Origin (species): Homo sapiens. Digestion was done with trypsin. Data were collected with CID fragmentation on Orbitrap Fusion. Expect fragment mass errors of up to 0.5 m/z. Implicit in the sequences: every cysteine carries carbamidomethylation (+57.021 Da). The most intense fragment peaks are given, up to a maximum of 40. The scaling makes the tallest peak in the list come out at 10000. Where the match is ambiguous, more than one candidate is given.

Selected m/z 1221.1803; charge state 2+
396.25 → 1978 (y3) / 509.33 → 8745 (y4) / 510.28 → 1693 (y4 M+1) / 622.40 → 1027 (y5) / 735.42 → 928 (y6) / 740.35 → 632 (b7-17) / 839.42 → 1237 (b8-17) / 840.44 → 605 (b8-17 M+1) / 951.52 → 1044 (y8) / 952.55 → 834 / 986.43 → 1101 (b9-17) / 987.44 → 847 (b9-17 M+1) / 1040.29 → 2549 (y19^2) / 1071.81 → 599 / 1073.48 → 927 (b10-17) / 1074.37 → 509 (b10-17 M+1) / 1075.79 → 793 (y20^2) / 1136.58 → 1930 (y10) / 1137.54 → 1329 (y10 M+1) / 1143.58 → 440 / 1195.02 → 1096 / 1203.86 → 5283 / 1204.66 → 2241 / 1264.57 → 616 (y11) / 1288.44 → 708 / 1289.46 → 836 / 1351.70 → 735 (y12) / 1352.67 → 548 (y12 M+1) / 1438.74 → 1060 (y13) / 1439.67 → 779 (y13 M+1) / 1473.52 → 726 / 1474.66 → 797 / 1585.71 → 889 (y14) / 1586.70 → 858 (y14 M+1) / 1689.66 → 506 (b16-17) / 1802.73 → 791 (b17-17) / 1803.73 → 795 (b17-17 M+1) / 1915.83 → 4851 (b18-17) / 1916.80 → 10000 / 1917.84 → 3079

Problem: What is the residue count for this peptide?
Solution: 22 residues in total.

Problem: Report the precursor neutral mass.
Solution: The expression (m/z − 1.00728) × 2 evaluates to 2440.346 Da.

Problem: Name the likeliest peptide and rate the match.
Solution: QYAPLLAVFSSQGQSELILLQK(+8)
How sure: 0.99
Competing matches: none in contention

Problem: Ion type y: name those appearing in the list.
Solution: y3, y4, y5, y6, y8, y10, y11, y12, y13, y14, y19 and y20.

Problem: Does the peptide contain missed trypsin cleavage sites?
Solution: None present.